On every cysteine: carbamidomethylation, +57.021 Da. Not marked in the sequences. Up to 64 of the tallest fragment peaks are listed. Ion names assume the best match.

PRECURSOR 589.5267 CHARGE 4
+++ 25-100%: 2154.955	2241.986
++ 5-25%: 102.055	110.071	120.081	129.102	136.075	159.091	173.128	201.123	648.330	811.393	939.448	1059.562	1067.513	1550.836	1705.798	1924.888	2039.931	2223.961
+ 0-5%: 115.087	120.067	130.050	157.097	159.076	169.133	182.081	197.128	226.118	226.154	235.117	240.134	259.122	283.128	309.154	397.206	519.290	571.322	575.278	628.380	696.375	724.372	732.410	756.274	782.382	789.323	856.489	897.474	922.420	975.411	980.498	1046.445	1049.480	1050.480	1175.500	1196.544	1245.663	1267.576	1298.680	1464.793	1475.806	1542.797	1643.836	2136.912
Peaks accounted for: 519.290 (y4), 648.330 (y5 +E), 811.393 (y6 +Y), 939.448 (y7 +Q), 1067.513 (y8 +Q), 1196.544 (y9 +E), 1267.576 (y10 +A), 1924.888 (y15), 2039.931 (y16 +D), 2154.955 (y17 +D), 2241.986 (y18 +S), 201.123 (b2 +LS), 922.420 (y7-NH3), 1049.480 (y8-H2O), 1050.480 (y8-NH3), 2136.912 (y17-H2O), 2223.961 (y18-H2O), 173.128 (a2), 102.055 (imm(E)), 136.075 (imm(Y)), 159.091 (imm(W))
Call: LSDDDRVTWAEQQYEKERS
Posterior probability: 99%
Modifications: none; Mass error: +0.1 ppm; Share of listed intensity explained: 63%; Precursor neutral mass: 2354.078 Da; Order not fixed by the main ion series: D5-W9, K16-S19

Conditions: Taxon: Mus musculus. Conditions of this sample: extract: 80% acetonitrile supernatant, HLB solid phase extraction, reduced and alkylated peptides. Digestion: none; peptides measured without protease treatment. Acquired on Q Exactive.